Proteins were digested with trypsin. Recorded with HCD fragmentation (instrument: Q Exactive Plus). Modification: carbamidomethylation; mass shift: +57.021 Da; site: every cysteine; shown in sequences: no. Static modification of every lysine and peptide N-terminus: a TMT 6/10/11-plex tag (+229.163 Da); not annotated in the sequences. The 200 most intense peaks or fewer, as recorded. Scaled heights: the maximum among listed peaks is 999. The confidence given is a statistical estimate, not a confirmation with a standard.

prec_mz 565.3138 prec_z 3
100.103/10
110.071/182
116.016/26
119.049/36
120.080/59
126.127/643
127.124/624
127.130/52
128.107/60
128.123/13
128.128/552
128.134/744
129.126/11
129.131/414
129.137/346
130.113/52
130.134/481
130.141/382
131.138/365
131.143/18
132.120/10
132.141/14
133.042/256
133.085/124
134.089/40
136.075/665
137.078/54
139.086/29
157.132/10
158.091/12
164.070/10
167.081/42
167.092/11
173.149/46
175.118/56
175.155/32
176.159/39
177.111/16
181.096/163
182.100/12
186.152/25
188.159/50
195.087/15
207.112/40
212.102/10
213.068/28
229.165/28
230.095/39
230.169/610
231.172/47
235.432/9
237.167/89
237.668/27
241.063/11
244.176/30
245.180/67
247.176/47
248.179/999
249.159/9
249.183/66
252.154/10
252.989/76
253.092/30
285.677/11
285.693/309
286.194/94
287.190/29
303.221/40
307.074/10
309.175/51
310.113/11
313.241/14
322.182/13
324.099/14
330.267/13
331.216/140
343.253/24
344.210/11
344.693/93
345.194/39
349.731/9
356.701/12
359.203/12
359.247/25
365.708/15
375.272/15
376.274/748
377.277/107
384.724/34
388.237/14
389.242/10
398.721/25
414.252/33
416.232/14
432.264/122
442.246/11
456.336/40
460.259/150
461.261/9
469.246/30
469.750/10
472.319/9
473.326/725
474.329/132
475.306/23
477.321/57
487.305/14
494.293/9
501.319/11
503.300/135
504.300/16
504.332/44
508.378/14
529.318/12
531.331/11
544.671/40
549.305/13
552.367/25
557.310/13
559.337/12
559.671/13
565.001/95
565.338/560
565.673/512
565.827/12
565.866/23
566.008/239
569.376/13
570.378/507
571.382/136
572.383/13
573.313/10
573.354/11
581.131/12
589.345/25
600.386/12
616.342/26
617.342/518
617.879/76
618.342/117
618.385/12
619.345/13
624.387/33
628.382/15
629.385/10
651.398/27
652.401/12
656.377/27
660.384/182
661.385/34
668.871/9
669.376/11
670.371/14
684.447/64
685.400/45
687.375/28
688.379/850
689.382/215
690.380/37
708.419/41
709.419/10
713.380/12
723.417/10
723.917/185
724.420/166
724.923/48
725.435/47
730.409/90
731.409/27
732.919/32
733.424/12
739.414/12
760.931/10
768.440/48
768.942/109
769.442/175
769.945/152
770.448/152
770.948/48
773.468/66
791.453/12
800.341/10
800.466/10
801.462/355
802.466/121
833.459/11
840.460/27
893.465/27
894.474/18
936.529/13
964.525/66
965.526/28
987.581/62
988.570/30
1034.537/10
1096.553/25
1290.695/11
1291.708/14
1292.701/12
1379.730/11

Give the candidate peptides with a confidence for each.
TTANAIYCPPK (confidence 0.99)

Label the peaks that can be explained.
m/z 376.27: y1+
m/z 473.33: y2+
m/z 237.17: y2++
m/z 570.38: y3+
m/z 285.69: y3++
m/z 730.41: y4+
m/z 365.71: y4++
m/z 893.47: y5+
m/z 331.22: b1+
m/z 432.26: b2+
m/z 503.30: b3+
m/z 617.34: b4+
m/z 688.38: b5+
m/z 801.46: b6+
m/z 964.53: b7+
m/z 359.25: y1-NH3+
m/z 552.37: y3-H2O+
m/z 713.38: y4-NH3+
m/z 414.25: b2-H2O+
m/z 670.37: b5-H2O+
m/z 303.22: a1+
m/z 475.31: a3+
m/z 589.35: a4+
m/z 660.38: a5+
m/z 773.47: a6+
m/z 936.53: a7+
m/z 324.10: int YC
m/z 133.04: imm C(cam)
m/z 136.08: imm Y
m/z 230.17: tag ion
m/z 126.13: tag reporter
m/z 127.12: tag reporter
m/z 127.13: tag reporter
m/z 128.12: tag reporter
m/z 128.13: tag reporter
m/z 128.13: tag reporter
m/z 129.13: tag reporter
m/z 129.13: tag reporter
m/z 129.14: tag reporter
m/z 130.13: tag reporter
m/z 130.14: tag reporter
m/z 131.14: tag reporter
m/z 131.14: tag reporter
m/z 132.14: tag reporter isotope
m/z 137.08: imm Y isotope
m/z 231.17: tag ion isotope
m/z 237.67: y2++ isotope
m/z 286.19: y3++ isotope
m/z 377.28: y1+ isotope
m/z 474.33: y2+ isotope
m/z 504.30: b3+ isotope
m/z 571.38: y3+ isotope
m/z 572.38: y3+ 2nd isotope
m/z 618.34: b4+ isotope
m/z 619.35: b4+ 2nd isotope
m/z 661.39: a5+ isotope
m/z 689.38: b5+ isotope
m/z 690.38: b5+ 2nd isotope
m/z 731.41: y4+ isotope
m/z 802.47: b6+ isotope
m/z 894.47: y5+ isotope
m/z 965.53: b7+ isotope

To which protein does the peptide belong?
26S proteasome non-ATPase regulatory subunit 11 (Psmd11, Q8BG32), residues 195 to 205.

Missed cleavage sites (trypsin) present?
No, none.

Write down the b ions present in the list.
b1, b2, b3, b4, b5, b6 and b7.

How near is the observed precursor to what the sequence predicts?
A theoretical m/z of 565.3164 puts the error at -4.7 ppm.